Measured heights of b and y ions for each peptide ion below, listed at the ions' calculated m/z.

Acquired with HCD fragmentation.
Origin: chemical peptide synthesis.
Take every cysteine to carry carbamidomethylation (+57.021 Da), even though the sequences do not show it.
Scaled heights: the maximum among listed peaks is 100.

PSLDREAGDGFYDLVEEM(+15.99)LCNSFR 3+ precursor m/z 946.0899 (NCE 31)
```
* 1764.807 -> 1 <b16>;
* 1635.765 -> 3 <b15>;
* 1536.697 -> 5 <b14>;
* 1528.677 -> 2 <y12>;
* 1423.612 -> 17 <b13>;
* 1413.650 -> 2 <y11>;
* 1326.589 -> 2 <y22++>;
* 1308.585 -> 4 <b12>;
* 1300.566 -> 11 <y10>;
* 1201.498 -> 28 <y9>;
* 1145.522 -> 11 <b11>;
* 1072.455 -> 15 <y8>;
* 998.454 -> 9 <b10>;
* 948.419 -> 2 <y15++>;
* 943.412 -> 15 <y7>;
* 941.432 -> 16 <b9>;
* 882.907 -> 4 <b16++>;
* 826.405 -> 3 <b8>;
* 818.386 -> 3 <b15++>;
* 796.377 -> 20 <y6>;
* 768.852 -> 12 <b14++>;
* 712.310 -> 100 <b13++>;
* 698.347 -> 4 <b6>;
* 683.293 -> 31 <y5>;
* 654.796 -> 5 <b12++>;
* 650.787 -> 2 <y10++>;
* 573.265 -> 9 <b11++>;
* 569.304 -> 2 <b5>;
* 523.262 -> 18 <y4>;
* 499.731 -> 8 <b10++>;
* 472.210 -> 3 <y7++>;
* 471.220 -> 5 <b9++>;
* 413.203 -> 4 <b4>;
* 409.219 -> 12 <y3>;
* 322.187 -> 9 <y2>;
* 298.176 -> 1 <b3>;
* 185.092 -> 4 <b2>;
* 175.119 -> 11 <y1>
```

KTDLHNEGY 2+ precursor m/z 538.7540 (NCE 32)
```
* 948.406 -> 75 <y8>;
* 895.427 -> 24 <b8>;
* 847.358 -> 38 <y7>;
* 838.405 -> 22 <b7>;
* 732.331 -> 36 <y6>;
* 709.363 -> 28 <b6>;
* 619.247 -> 70 <y5>;
* 595.320 -> 100 <b5>;
* 482.188 -> 15 <y4>;
* 458.261 -> 19 <b4>;
* 448.217 -> 75 <b8++>;
* 419.706 -> 93 <b7++>;
* 368.145 -> 8 <y3>;
* 355.185 -> 80 <b6++>;
* 345.177 -> 28 <b3>;
* 298.164 -> 30 <b5++>;
* 239.103 -> 61 <y2>;
* 230.150 -> 11 <b2>;
* 182.081 -> 95 <y1>
```

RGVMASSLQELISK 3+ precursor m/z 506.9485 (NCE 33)
```
* 1172.609 -> 3 <b11>;
* 1075.599 -> 1 <y10>;
* 1059.525 -> 9 <b10>;
* 1004.562 -> 5 <y9>;
* 930.483 -> 5 <b9>;
* 917.530 -> 9 <y8>;
* 830.498 -> 16 <y7>;
* 802.424 -> 22 <b8>;
* 717.414 -> 73 <y6>;
* 689.340 -> 100 <b7>;
* 602.308 -> 31 <b6>;
* 589.356 -> 50 <y5>;
* 530.266 -> 5 <b10++>;
* 515.276 -> 62 <b5>;
* 465.745 -> 2 <b9++>;
* 460.313 -> 25 <y4>;
* 444.239 -> 62 <b4>;
* 415.753 -> 6 <y7++>;
* 401.716 -> 1 <b8++>;
* 359.211 -> 3 <y6++>;
* 347.229 -> 32 <y3>;
* 345.174 -> 1 <b7++>;
* 313.198 -> 30 <b3>;
* 301.658 -> 3 <b6++>;
* 258.142 -> 9 <b5++>;
* 234.145 -> 73 <y2>;
* 230.660 -> 1 <y4++>;
* 222.623 -> 2 <b4++>;
* 147.113 -> 20 <y1>
```

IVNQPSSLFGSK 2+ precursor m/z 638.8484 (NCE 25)
```
* 1163.605 -> 2 <y11>;
* 1064.537 -> 30 <y10>;
* 1043.552 -> 1 <b10>;
* 986.531 -> 1 <b9>;
* 950.494 -> 7 <y9>;
* 839.462 -> 1 <b8>;
* 822.436 -> 100 <y8>;
* 726.378 -> 1 <b7>;
* 725.383 -> 4 <y7>;
* 639.346 -> 17 <b6>;
* 638.351 -> 3 <y6>;
* 582.306 -> 6 <y11++>;
* 552.314 -> 1 <b5>;
* 551.319 -> 2 <y5>;
* 532.772 -> 24 <y10++>;
* 475.751 -> 2 <y9++>;
* 455.261 -> 23 <b4>;
* 438.235 -> 9 <y4>;
* 411.721 -> 3 <y8++>;
* 363.195 -> 1 <y7++>;
* 327.203 -> 18 <b3>;
* 291.166 -> 7 <y3>;
* 234.145 -> 1 <y2>;
* 213.160 -> 38 <b2>;
* 147.113 -> 2 <y1>
```

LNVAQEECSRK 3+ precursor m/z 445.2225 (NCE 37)
```
* 1007.457 -> 71 <y8>;
* 936.420 -> 45 <y7>;
* 808.362 -> 100 <y6>;
* 679.319 -> 70 <y5>;
* 550.277 -> 50 <y4>;
* 504.232 -> 36 <y8++>;
* 390.246 -> 27 <y3>;
* 340.163 -> 15 <y5++>;
* 303.214 -> 11 <y2>;
* 228.134 -> 79 <b2>;
* 147.113 -> 53 <y1>
```

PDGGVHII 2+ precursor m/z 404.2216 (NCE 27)
```
* 710.383 -> 100 <y7>;
* 595.356 -> 42 <y6>;
* 563.257 -> 78 <b6>;
* 426.198 -> 27 <b5>;
* 382.245 -> 35 <y3>;
* 338.674 -> 17 <b7++>;
* 282.132 -> 96 <b6++>;
* 245.186 -> 19 <y2>;
* 213.087 -> 28 <b2>;
* 132.102 -> 25 <y1>
```

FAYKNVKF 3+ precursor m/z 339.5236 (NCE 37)
```
* 635.388 -> 33 <y5>;
* 507.293 -> 18 <y4>;
* 393.250 -> 13 <y3>;
* 294.181 -> 100 <y2>;
* 219.113 -> 15 <b2>;
* 166.086 -> 73 <y1>
```

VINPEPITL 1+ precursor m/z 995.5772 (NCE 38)
```
* 669.382 -> 8 <y6>;
* 572.329 -> 2 <y5>;
* 553.298 -> 3 <b5>;
* 443.286 -> 77 <y4>;
* 424.255 -> 12 <b4>;
* 346.234 -> 7 <y3>;
* 327.203 -> 72 <b3>;
* 233.150 -> 94 <y2>;
* 213.160 -> 100 <b2>;
* 132.102 -> 6 <y1>
```

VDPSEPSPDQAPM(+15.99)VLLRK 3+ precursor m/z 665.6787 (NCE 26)
```
* 1467.799 -> 1 <y13>;
* 1370.746 -> 1 <y12>;
* 1283.714 -> 1 <y11>;
* 1186.661 -> 1 <y10>;
* 1123.490 -> 1 <b11>;
* 1071.634 -> 1 <y9>;
* 948.480 -> 2 <y17++>;
* 943.576 -> 2 <y8>;
* 890.967 -> 34 <y16++>;
* 872.539 -> 9 <y7>;
* 842.440 -> 18 <y15++>;
* 798.924 -> 11 <y14++>;
* 775.486 -> 1 <y6>;
* 734.403 -> 100 <y13++>;
* 712.315 -> 1 <b7>;
* 685.877 -> 5 <y12++>;
* 642.361 -> 16 <y11++>;
* 628.450 -> 2 <y5>;
* 593.834 -> 1 <y10++>;
* 536.321 -> 3 <y9++>;
* 529.382 -> 2 <y4>;
* 528.230 -> 7 <b5>;
* 472.292 -> 2 <y8++>;
* 436.773 -> 14 <y7++>;
* 416.298 -> 1 <y3>;
* 399.187 -> 1 <b4>;
* 312.155 -> 1 <b3>;
* 303.214 -> 1 <y2>;
* 215.103 -> 11 <b2>;
* 147.113 -> 1 <y1>
```

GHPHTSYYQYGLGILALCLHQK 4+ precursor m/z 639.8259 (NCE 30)
```
* 1322.761 -> 5 <y12>;
* 1152.656 -> 26 <y10>;
* 1095.634 -> 9 <y9>;
* 1071.464 -> 23 <b9>;
* 982.550 -> 93 <y8>;
* 943.406 -> 41 <b8>;
* 888.977 -> 8 <y15++>;
* 869.466 -> 100 <y7>;
* 844.415 -> 6 <b15++>;
* 807.445 -> 19 <y14++>;
* 798.429 -> 82 <y6>;
* 787.873 -> 20 <b14++>;
* 780.342 -> 43 <b7>;
* 743.416 -> 72 <y13++>;
* 731.331 -> 63 <b13++>;
* 702.820 -> 12 <b12++>;
* 685.345 -> 62 <y5>;
* 661.884 -> 64 <y12++>;
* 646.278 -> 40 <b11++>;
* 633.374 -> 19 <y11++>;
* 617.767 -> 20 <b10++>;
* 617.279 -> 12 <b6>;
* 576.832 -> 44 <y10++>;
* 548.321 -> 6 <y9++>;
* 536.236 -> 79 <b9++>;
* 530.247 -> 3 <b5>;
* 525.314 -> 20 <y4>;
* 491.779 -> 31 <y8++>;
* 487.890 -> 2 <b13+++>;
* 472.206 -> 36 <b8++>;
* 435.237 -> 11 <y7++>;
* 431.188 -> 2 <b11+++>;
* 429.199 -> 11 <b4>;
* 412.230 -> 29 <y3>;
* 399.718 -> 18 <y6++>;
* 390.675 -> 29 <b7++>;
* 343.176 -> 5 <y5++>;
* 309.143 -> 11 <b6++>;
* 275.171 -> 18 <y2>;
* 265.627 -> 7 <b5++>;
* 229.120 -> 2 <y5+++>;
* 195.088 -> 69 <b2>;
* 147.113 -> 14 <y1>
```

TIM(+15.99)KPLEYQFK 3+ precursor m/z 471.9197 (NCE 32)
```
* 1052.578 -> 8 <y8>;
* 924.483 -> 100 <y7>;
* 829.449 -> 1 <b7>;
* 827.430 -> 8 <y6>;
* 714.346 -> 15 <y5>;
* 700.406 -> 1 <b6>;
* 656.852 -> 4 <y10++>;
* 600.310 -> 29 <y9++>;
* 587.322 -> 2 <b5>;
* 585.303 -> 21 <y4>;
* 526.792 -> 10 <y8++>;
* 462.745 -> 14 <y7++>;
* 422.240 -> 7 <y3>;
* 362.174 -> 1 <b3>;
* 350.707 -> 1 <b6++>;
* 294.181 -> 18 <y2>;
* 215.139 -> 16 <b2>;
* 147.113 -> 10 <y1>
```